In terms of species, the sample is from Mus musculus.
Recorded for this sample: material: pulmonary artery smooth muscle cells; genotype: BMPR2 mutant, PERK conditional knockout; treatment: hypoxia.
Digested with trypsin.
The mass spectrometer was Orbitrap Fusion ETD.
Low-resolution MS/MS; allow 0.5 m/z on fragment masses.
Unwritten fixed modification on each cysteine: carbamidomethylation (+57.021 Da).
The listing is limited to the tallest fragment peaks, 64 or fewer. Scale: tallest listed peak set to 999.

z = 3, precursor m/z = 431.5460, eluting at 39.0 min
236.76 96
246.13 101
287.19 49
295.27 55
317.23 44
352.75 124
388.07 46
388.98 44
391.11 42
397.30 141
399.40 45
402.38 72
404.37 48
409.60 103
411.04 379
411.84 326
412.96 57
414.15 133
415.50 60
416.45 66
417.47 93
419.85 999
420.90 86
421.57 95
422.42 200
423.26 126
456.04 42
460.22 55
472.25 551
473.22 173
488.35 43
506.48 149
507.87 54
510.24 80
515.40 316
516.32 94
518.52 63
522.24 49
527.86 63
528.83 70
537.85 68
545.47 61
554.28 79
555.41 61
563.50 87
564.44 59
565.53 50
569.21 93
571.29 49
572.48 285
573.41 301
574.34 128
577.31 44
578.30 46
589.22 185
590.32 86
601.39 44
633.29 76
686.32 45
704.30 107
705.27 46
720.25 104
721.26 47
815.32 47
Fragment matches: y4+ at 472.25; b7++ at 411.04; b9-H2O++ or y9-H2O++ at 515.40; y5+ at 573.41; b5+ at 589.22; y4+ isotope at 473.22; y5+ isotope at 574.34; y6++ at 352.75; y6+ at 704.30; b6+ at 720.25; y2+ at 246.13; y4++ at 236.76; y7++ at 417.47; b5+ isotope at 590.32; b4+ at 460.22; y5++ at 287.19; b6+ isotope at 721.26; y6+ isotope at 705.27
Putative peptide: MNTLEMTPEVK 0.99
Mods: none | Calculated monoisotopic mass: 1291.6152 Da | Explained intensity: 39% | Cleavages seen: 5 of 10 | Organism: Mus musculus